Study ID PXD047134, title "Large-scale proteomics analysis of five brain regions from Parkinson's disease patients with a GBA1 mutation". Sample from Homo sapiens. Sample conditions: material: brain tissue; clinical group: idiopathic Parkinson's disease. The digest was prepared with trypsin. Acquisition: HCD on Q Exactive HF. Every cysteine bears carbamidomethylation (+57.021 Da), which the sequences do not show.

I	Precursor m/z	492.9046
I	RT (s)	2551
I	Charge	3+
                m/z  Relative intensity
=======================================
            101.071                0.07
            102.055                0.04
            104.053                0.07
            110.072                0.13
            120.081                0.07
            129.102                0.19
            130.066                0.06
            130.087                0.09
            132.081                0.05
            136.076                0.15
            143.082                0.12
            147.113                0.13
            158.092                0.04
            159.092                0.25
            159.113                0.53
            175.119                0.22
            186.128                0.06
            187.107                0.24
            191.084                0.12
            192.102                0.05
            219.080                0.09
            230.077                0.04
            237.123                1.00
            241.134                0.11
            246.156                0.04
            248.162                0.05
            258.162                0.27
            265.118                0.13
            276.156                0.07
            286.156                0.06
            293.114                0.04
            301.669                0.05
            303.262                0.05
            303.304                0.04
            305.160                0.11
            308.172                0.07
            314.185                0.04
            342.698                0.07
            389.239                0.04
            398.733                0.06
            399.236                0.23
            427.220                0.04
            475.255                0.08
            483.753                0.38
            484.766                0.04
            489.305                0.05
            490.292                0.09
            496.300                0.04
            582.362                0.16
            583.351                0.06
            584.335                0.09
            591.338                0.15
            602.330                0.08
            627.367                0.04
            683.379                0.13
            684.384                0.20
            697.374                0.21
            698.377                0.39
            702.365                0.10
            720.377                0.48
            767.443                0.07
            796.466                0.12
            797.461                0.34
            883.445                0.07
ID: KTTGEENDPATWK (tentative, 60%); alternatively other (tentative, 40%)
Fragment ions: y1 (147.113), y5 (602.330), y5++ (301.669), y1-H2O (129.102), y1-NH3 (130.087), immonium E (102.055), immonium W (159.092)
Probable second peptide in the scan: TYETTLEK [z=2] - b2 (265.118), y2 (276.156), y3 (389.239), y5 (591.338), y6 (720.377), y7 (883.445)